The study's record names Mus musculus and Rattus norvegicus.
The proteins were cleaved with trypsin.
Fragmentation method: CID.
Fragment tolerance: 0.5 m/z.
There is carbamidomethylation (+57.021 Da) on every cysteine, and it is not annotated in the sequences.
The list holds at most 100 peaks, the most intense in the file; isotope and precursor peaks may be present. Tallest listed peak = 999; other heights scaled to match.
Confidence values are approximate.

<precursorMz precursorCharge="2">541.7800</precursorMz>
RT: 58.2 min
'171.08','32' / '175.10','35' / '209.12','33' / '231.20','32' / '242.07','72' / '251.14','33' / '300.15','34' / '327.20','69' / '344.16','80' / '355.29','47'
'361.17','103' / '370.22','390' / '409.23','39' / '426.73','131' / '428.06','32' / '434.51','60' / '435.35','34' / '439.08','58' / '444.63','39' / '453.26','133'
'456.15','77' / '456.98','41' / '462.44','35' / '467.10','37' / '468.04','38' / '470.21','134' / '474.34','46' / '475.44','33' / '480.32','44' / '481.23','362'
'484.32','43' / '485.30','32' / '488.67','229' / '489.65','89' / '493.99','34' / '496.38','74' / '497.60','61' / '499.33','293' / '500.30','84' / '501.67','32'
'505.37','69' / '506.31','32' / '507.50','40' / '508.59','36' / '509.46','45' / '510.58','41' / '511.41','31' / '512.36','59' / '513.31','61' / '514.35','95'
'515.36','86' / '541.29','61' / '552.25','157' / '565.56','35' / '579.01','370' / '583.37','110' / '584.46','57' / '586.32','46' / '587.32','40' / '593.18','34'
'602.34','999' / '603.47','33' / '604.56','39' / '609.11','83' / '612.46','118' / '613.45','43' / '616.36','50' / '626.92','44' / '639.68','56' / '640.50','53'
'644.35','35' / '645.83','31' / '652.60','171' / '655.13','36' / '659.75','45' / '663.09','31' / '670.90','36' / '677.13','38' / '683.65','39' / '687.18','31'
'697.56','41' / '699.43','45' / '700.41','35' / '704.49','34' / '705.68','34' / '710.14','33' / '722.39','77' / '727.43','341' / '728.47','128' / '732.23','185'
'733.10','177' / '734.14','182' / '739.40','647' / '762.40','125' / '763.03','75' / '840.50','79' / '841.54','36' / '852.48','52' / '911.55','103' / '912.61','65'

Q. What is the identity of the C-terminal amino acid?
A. Arginine, written R.

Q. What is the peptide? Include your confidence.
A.
1. [+27.9949]-MALHAGLWR | 85%

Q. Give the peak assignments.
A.
y1: 175.10
b3: 344.16
y2: 361.17
y6++: 370.22
y7++: 426.73
a4: 453.26
y3: 474.34
b4: 481.23
y4-NH3: 514.35
b5: 552.25
y5: 602.34
y5 M+1: 603.47
y6: 739.40
y7: 852.48

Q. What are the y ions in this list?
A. y1, y2, y3, y5, y6 and y7.

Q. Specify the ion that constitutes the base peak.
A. The peak at m/z 602.34 belongs to y5, i.e. the last 5 residues (AGLWR), charge 1+.

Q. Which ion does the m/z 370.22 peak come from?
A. Peak at m/z 370.22, assigned y6++: the last 6 residues (HAGLWR), charge 2+.

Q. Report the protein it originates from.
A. Voltage-dependent calcium channel gamma-7 subunit (Cacng7, P62956, Mus musculus), residues 52 to 60.